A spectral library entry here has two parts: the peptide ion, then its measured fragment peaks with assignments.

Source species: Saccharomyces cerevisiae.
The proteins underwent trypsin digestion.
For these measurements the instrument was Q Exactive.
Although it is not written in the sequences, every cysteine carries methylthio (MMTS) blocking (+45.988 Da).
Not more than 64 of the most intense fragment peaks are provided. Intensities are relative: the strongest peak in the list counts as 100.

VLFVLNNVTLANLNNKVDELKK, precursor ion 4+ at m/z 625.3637
173.128[6] "int VT-CO"
183.112[5] "int VT-H2O"
185.164[94] "a2"
186.087[6] "int AN"
187.143[40] "int TL-CO"
197.129[4] "int TL-H2O"
200.139[6] "int LN-CO"
201.123[8] "int VT"
213.159[55] "b2"
215.138[19] "int TL"
219.148[44] "int FV-CO"
228.133[19] "int LN"
229.093[7] "int NN"
247.143[28] "int FV"
249.159[5]
261.159[7] "int LF"
275.207[19] "y2"
299.171[5] "int LAN"
315.206[14]
325.148[4]
328.158[6] "int NNV"
342.174[13] "int LNN"
346.174[4]
360.227[40] "b3"
388.289[6] "y3"
396.224[4]
431.303[6] "a4"
459.296[15] "b4"
473.310[5] "int LFVL"
517.333[8] "y4"
571.291[7]
572.381[4] "b5"
588.311[6]
632.353[5] "y5"
641.386[5]
642.361[5]
653.327[5]
655.357[6]
657.872[17] "y11++"
673.358[5]
684.871[5] "y12-NH3++"
686.416[5] "b6"
693.388[29] "y12++"
731.428[8] "y6"
749.932[25] "y13++"
783.439[17] "b7-NH3"
791.948[8] "y14-NH3++"
800.456[100] "b7"
849.988[6] "y15++"
860.518[5]
883.500[6]
897.488[6]
947.494[5]
956.523[5]
973.564[12] "y8"
1020.579[12] "y18++"
1070.578[7] "y9-NH3"
1083.575[6]
1087.611[16] "y9"
1088.612[17] "y9 isotope"
1153.486[5]
1200.688[7] "y10"
1314.735[13] "y11"
1385.776[13] "y12"
Match confidence: 99%

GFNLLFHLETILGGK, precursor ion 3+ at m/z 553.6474
120.080[80] "immonium F"
123.080[8]
129.102[25] "y1-H2O"
130.085[5] "y1-NH3"
134.992[6]
147.112[17] "y1"
151.996[5]
171.077[7]
177.101[71] "a2"
183.112[5]
187.143[7]
198.991[100]
199.071[6]
199.990[5]
200.139[11] "int NL-CO"
200.986[61]
201.123[7]
204.134[7] "y2"
205.097[10] "b2"
228.134[9] "int NL"
246.178[5]
261.155[22] "y3"
285.134[8] "int FH"
286.103[5]
326.171[6]
341.215[6] "int NLL"
360.225[5]
374.240[11] "y4"
398.215[9]
475.249[26]
484.283[25] "y9++"
534.968[11]
536.052[5]
536.970[6]
588.339[23]
689.382[21]
717.417[7] "y7"
727.922[6] "y13++"
804.407[8]
830.495[32] "y8"
967.557[9] "y9"
1114.623[11] "y10"
1415.743[7]
Match confidence: 99%

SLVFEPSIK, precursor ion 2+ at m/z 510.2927
72.081[34] "immonium V"
74.061[3]
84.045[6] "immonium E-H2O"
84.081[13] "immonium K-NH3"
86.097[60] "immonium L/I"
86.102[3]
87.056[8]
88.040[2]
101.071[1]
102.055[2] "immonium E"
110.071[7]
115.087[1]
120.081[23] "immonium F"
129.102[13] "y1-H2O"
130.086[3] "y1-NH3"
136.075[13]
147.112[8] "y1"
159.092[1]
167.081[2] "int PS-H2O"
173.128[100] "a2"
175.118[5]
185.091[2] "int PS"
185.165[2]
187.143[3]
199.179[3]
200.138[2]
201.123[52] "b2"
215.138[3]
219.149[11] "int VF-CO"
229.118[2]
247.143[5] "int VF"
260.195[1] "y2"
277.118[3] "int FE"
280.165[8] "int PSI-H2O"
298.174[2] "int PSI"
300.191[2] "b3"
301.187[7]
347.226[2] "y3"
426.272[2] "y4-H2O"
443.192[2]
444.281[49] "y4"
501.299[5]
555.308[10] "y5-H2O"
573.323[10] "y5"
720.391[32] "y6"
819.456[29] "y7"
908.467[2]
Match confidence: 99%

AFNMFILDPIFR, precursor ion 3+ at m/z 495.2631
120.080[53] "immonium F"
123.080[5]
129.102[5]
130.086[5]
136.075[5]
147.112[5]
158.092[4] "y1-NH3"
175.118[15] "y1"
183.149[6] "int PI-CO"
191.116[11] "a2"
201.123[4] "int LD-CO"
211.142[4] "int PI"
219.113[4] "b2"
229.117[5] "int LD"
236.236[3]
246.089[4] "int NM"
254.246[4]
262.118[4] "int FN"
266.665[16] "y4++"
305.160[3] "a3"
322.186[16] "y2"
333.154[24] "b3"
393.157[14] "int FNM"
435.209[3]
435.270[12] "y3"
460.949[13]
464.196[6] "b4"
477.102[13]
478.961[12]
485.802[11]
515.296[3] "y4-NH3"
532.322[100] "y4"
566.233[3]
593.332[3]
611.266[5] "b5"
647.348[14] "y5"
760.431[14] "y6"
Match confidence: 99%

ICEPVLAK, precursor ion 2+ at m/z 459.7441
69.071[5]
70.066[18] "immonium P"
72.081[36] "immonium V"
73.029[19]
74.061[6]
84.045[5] "immonium E-H2O"
84.081[12] "immonium K-NH3"
86.097[100] "immonium L/I"
89.060[21]
101.071[2]
102.055[4] "immonium E"
110.071[14]
115.086[3]
120.081[6]
129.102[17] "y1-H2O"
130.086[6] "y1-NH3"
133.086[25]
136.075[9]
147.112[9] "y1"
157.133[6] "int LA-CO"
169.133[2] "int PV-CO"
171.076[1]
173.128[1]
175.119[8]
177.112[9]
183.149[1]
185.128[2] "int LA"
185.164[12] "int VL-CO"
187.090[4]
197.128[5] "int PV"
199.180[3]
205.106[4]
213.159[3] "int VL"
215.138[1]
218.149[5] "y2"
221.138[1]
228.134[1]
230.151[1]
234.145[4]
235.093[12] "a2"
235.117[3]
248.159[5]
251.150[2]
263.088[5] "b2"
288.202[3]
310.211[3] "int PVL"
319.210[6]
331.154[1]
331.234[6] "y3"
376.102[2] "int CEP"
387.270[5]
415.252[5]
475.169[2] "int CEPV"
476.280[4]
481.777[1]
500.354[10]
527.354[12] "y5"
588.250[1] "b5"
598.327[2]
637.414[8]
638.388[5] "y6-H2O"
656.396[5] "y6"
805.389[10] "y7"
814.499[3]
Match confidence: 99%

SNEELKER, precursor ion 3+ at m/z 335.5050
70.030[10]
70.066[69]
72.082[23]
74.061[6]
84.045[35] "immonium E-H2O"
84.082[84] "immonium K-NH3"
86.097[100] "immonium L/I"
87.056[10] "immonium N"
88.040[11]
102.055[22] "immonium E"
105.066[7]
110.072[63]
112.088[10] "immonium R-NH3"
115.051[17]
116.071[5]
129.103[73]
130.086[10]
131.082[11]
136.076[20]
143.118[30]
147.113[17]
149.024[7]
157.061[9]
157.097[6]
175.120[49] "y1"
181.061[9]
199.071[6]
208.118[8] "y3-NH3++"
209.139[23]
216.098[7]
227.067[8]
237.135[18]
241.082[5]
258.143[8]
273.175[16] "y4++"
276.156[5]
288.204[6]
304.161[22] "y2"
304.188[30]
333.187[9]
371.201[5]
371.242[26]
373.175[5]
393.211[21] "y6-H2O++"
409.232[6]
432.261[35] "y3"
435.241[17]
450.725[24] "y7-NH3++"
462.215[5]
470.309[32]
501.279[7]
534.306[8]
545.340[26] "y4"
674.383[17] "y5"
Match confidence: 99%